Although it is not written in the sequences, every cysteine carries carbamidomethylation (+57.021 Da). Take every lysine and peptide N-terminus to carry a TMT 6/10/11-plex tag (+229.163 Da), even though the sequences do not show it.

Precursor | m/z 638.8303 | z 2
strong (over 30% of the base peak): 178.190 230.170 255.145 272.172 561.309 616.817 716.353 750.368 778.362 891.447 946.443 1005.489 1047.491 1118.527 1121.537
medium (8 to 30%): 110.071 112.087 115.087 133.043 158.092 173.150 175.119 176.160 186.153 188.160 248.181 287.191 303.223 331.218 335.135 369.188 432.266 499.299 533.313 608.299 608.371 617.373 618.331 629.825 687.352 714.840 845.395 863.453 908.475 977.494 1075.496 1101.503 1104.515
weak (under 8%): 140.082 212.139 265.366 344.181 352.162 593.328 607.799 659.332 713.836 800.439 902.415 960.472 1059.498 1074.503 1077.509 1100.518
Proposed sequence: TTEGCLNPR (almost certain)
Calculated mass: 1275.6444 Da
Intensity explained: 58%
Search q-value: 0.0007
Source protein: Integrin beta-2 (ITGB2, P05107)
Taxon: Homo sapiens
Measured neutral mass: 1275.646 Da
Order not fixed by the main ion series: none
Assignments: R-NH3 immonium (112.087), C(cam) immonium (133.043), y1-NH3 (158.092), y1 (175.119), tag ion (230.170), y2-NH3 (255.145), y2 (272.172), a1 (303.223), b1 (331.218), y3-NH3 (369.188), b2 (432.266), y4 (499.299), a3 (533.313), b3 (561.309), b4 (618.331), precursor-H2O 2+ (629.825), y5 (659.332), y6 (716.353), a5 (750.368), b5 (778.362), y7 (845.395), a6 (863.453), b6 (891.447), y8 (946.443), a7 (977.494), b7 (1005.489)

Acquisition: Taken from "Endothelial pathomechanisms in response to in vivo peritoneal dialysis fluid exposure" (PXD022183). Source species: Homo sapiens. Protease for the digest: trypsin. How were the spectra acquired? On Q Exactive, using HCD.